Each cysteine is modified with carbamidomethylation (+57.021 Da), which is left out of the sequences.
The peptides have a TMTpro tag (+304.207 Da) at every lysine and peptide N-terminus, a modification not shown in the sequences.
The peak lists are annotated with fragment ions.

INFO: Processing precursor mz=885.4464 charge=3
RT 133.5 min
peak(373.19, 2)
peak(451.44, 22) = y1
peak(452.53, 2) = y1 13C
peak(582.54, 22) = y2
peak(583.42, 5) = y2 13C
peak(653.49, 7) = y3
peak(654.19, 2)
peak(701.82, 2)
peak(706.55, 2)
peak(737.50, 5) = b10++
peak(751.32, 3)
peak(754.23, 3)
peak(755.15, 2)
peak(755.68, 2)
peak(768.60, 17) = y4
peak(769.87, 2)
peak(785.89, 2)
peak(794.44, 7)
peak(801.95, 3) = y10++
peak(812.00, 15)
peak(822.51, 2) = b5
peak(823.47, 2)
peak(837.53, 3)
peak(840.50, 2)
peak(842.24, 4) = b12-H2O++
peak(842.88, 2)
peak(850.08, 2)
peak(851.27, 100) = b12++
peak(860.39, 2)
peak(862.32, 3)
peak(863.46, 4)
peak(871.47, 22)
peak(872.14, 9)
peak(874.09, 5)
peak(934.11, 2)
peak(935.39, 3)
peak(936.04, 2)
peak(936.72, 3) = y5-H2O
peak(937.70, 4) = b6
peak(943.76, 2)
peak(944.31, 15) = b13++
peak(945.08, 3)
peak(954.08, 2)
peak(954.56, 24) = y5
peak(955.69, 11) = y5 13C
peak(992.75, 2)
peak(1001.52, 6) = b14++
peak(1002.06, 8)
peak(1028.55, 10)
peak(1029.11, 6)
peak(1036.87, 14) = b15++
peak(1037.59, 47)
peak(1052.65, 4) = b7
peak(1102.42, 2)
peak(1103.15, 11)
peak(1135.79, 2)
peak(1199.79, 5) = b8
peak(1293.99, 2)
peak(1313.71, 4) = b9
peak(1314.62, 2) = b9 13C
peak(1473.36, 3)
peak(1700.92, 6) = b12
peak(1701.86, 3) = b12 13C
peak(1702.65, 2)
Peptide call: LLAGYDDFNCNIWDAMK (0.99)
Modified residues: only the fixed ones
Theoretical neutral mass: 2653.3166 Da
Matched intensity: 58%
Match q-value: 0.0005
Cleavage: one end was not made by the enzyme

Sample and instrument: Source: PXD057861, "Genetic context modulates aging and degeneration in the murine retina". Origin (species): Mus musculus. Sample conditions: material: retina; mixed conditions: nine mouse strains at 4, 12 and 18 months, both sexes, plus pooled carrier channel. The digesting enzyme was trypsin. Instrument used: Orbitrap Eclipse. Fragmentation used: CID. Fragment masses are of low resolution, good to about 0.5 m/z.